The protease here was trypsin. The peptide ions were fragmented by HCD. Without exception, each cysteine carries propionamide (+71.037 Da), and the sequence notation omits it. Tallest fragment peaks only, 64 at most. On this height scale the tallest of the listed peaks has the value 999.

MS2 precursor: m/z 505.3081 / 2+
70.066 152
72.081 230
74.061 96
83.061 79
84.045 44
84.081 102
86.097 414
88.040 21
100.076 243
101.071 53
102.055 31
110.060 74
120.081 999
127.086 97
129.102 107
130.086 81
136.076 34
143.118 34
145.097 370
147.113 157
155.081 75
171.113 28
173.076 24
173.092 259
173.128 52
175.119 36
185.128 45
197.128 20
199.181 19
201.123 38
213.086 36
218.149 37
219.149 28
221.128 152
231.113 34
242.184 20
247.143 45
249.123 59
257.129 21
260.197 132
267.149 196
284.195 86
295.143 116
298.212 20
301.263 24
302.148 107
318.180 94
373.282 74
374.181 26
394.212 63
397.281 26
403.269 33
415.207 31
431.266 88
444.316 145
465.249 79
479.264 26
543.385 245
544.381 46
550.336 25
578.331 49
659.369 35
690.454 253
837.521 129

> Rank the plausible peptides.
{"ATFFVALLK": "firm"}

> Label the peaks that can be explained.
147.113 → y1
260.197 → y2
373.282 → y3
444.316 → y4
543.385 → y5
690.454 → y6
837.521 → y7
173.092 → b2
129.102 → y1-H2O
130.086 → y1-NH3
242.184 → y2-H2O
155.081 → b2-H2O
302.148 → b3-H2O
145.097 → a2
143.118 → VA-CO internal
171.113 → VA internal
185.128 → AL internal
219.149 → FV-CO internal
221.128 → TF-CO internal
231.113 → TF-H2O internal
247.143 → FV internal
249.123 → TF internal
267.149 → FF-CO internal
284.195 → VAL internal
295.143 → FF internal
298.212 → ALL internal
318.180 → FVA internal
394.212 → FFV internal
397.281 → VALL internal
431.266 → FVAL internal
465.249 → FFVA internal
72.081 → immonium V
74.061 → immonium T
84.081 → immonium K-NH3
86.097 → immonium L/I
120.081 → immonium F

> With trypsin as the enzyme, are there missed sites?
It has none.

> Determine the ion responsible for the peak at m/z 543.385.
m/z: 543.385 | Ion: y5 | Description: the last 5 residues (VALLK), charge 1+